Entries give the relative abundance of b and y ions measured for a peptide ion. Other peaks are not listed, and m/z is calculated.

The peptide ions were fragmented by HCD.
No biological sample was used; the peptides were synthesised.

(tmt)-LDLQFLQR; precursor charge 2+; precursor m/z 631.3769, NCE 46
175.119 62 = y1
303.178 12 = y2
343.254 16 = b1
416.262 9 = y3
458.281 100 = b2
563.330 7 = y4
571.365 49 = b3
691.389 5 = y5
699.424 79 = b4
804.473 41 = y6
846.492 16 = b5
919.500 9 = y7
959.576 2 = b6

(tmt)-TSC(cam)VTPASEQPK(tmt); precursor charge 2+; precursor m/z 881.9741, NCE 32
331.218 21 = b1
376.276 7 = y1
418.250 7 = b2
473.328 100 = y2
578.281 21 = b3
601.387 21 = y3
677.349 36 = b4
778.397 64 = b5
817.462 14 = y5
946.487 7 = b7
985.552 57 = y7
1086.599 14 = y8
1162.561 14 = b9
1290.620 21 = b10

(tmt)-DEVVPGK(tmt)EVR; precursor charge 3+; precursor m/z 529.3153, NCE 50
175.119 51 = y1
274.187 36 = y2
345.197 42 = b1
403.230 2 = y3
457.785 4 = y6++
474.240 100 = b2
507.319 1 = y7++
573.308 44 = b3
672.377 15 = b4
817.509 2 = y5
826.451 1 = b6
914.562 13 = y6
1013.630 2 = y7

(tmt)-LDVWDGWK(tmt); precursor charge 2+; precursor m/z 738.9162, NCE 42
343.254 19 = b1
376.276 35 = y1
458.281 100 = b2
557.350 18 = b3
562.355 7 = y2
619.377 40 = y3
734.403 9 = y4
743.429 4 = b4
858.456 17 = b5
915.477 4 = b6
920.483 6 = y5
1019.551 3 = y6
1101.557 1 = b7
1134.578 2 = y7

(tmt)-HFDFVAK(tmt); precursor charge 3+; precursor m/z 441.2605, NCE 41
184.118 11 = b1++
257.652 5 = b2++
315.166 73 = b3++
367.229 88 = b1
376.276 40 = y1
388.700 1 = b4++
447.313 100 = y2
514.298 13 = b2
546.381 16 = y3
629.324 91 = b3
693.450 3 = y4
776.393 6 = b4

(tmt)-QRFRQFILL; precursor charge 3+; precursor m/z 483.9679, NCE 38
120.081 76 = imm F
132.102 57 = y1
245.186 39 = y2
257.669 7 = b2++
358.229 7 = b1
409.253 26 = b4++
473.283 26 = b5++
546.817 100 = b6++
603.359 59 = b7++
659.901 20 = b8++

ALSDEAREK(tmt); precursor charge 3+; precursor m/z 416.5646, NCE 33
185.128 5 = b2
366.732 11 = y4++
376.276 7 = y1
431.253 18 = y5++
488.767 7 = y6++
505.318 4 = y2
532.283 100 = y7++
588.825 9 = y8++

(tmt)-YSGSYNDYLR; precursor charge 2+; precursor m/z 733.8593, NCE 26
175.119 42 = y1
288.203 6 = y2
393.234 23 = b1
451.266 93 = y3
480.266 9 = b2
537.287 4 = b3
566.293 6 = y4
624.319 10 = b4
680.336 4 = y5
787.382 10 = b5
843.400 3 = y6
901.425 8 = b6
930.432 3 = y7
987.453 7 = y8
1016.452 100 = b7
1074.485 25 = y9
1179.516 28 = b8
1292.600 21 = b9

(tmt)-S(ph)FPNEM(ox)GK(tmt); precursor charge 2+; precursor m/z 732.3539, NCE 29
376.276 25 = y1
397.169 100 = b1
433.297 32 = y2
460.739 16 = y6++
534.273 5 = y7++
544.237 22 = b2
580.333 22 = y3
709.375 11 = y4
755.333 6 = b4
884.375 12 = b5
920.471 81 = y6
1067.539 37 = y7

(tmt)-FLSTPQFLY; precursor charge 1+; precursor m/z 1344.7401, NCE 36
182.081 1 = y1
377.239 90 = b1
490.323 73 = b2
577.355 100 = b3
667.345 3 = y5
678.402 50 = b4
903.514 26 = b6
1050.582 9 = b7
1163.666 2 = b8

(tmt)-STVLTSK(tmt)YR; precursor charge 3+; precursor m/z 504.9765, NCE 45
175.119 100 = y1
317.202 28 = b1
338.182 8 = y2
391.740 4 = y4++
418.250 78 = b2
442.264 3 = y5++
498.806 7 = y6++
517.318 77 = b3
548.340 5 = y7++
588.374 5 = b7++
630.402 26 = b4
731.450 9 = b5
782.472 8 = y4
883.520 10 = y5
996.604 13 = y6

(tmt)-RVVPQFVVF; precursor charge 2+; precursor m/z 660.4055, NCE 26
166.086 2 = y1
265.155 9 = y2
405.263 3 = b5++
478.798 22 = b6++
528.332 84 = b7++
577.866 100 = b8++
584.408 9 = b3
736.403 5 = y6
809.519 4 = b5
956.588 10 = b6
1055.656 22 = b7
1154.725 3 = b8